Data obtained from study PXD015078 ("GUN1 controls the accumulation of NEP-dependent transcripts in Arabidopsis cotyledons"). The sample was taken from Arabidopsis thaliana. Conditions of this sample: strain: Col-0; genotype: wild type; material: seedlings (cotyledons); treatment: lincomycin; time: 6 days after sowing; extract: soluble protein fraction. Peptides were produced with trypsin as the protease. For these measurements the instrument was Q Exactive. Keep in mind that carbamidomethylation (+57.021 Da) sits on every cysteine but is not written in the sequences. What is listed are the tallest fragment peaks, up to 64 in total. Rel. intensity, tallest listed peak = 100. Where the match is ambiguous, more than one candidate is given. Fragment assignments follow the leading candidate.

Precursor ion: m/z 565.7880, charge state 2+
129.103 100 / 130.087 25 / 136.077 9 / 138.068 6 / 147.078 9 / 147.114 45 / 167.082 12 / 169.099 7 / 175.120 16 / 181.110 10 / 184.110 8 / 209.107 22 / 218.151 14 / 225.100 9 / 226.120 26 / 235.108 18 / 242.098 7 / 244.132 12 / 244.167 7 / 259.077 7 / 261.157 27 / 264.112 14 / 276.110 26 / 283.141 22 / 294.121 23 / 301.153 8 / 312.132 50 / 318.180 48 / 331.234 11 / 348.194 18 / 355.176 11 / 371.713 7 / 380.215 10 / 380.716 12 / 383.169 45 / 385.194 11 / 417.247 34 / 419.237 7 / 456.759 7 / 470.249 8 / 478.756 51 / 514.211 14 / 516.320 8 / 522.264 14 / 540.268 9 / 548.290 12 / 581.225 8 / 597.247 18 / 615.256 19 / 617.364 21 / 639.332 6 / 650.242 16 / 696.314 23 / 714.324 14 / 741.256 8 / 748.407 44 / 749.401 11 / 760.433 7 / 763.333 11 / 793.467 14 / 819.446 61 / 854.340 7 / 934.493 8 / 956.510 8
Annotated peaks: 147.114 [y1+], 261.157 [y2+], 318.180 [y3+], 417.247 [y4+], 516.320 [y5+], 617.364 [y6+], 748.407 [y7+], 819.446 [y8+], 956.510 [y9+], 478.756 [y9++], 522.264 [y10++], 312.132 [b3+], 383.169 [b4+], 514.211 [b5+], 615.256 [b6+], 714.324 [b7+], 129.103 [y1-H2O+], 130.087 [y1-NH3+], 244.132 [y2-NH3+], 301.153 [y3-NH3+], 470.249 [y9-NH3++], 294.121 [b3-H2O+], 597.247 [b6-H2O+], 696.314 [b7-H2O+], 147.078 [a2+], 355.176 [a4+], 225.100 [SH internal]
Sequences that fit: {"SSHAMTVVGNK": "99%"}
Modifications: none | Mass error: +5.7 ppm | Backbone bonds with an ion: 10 of 10 | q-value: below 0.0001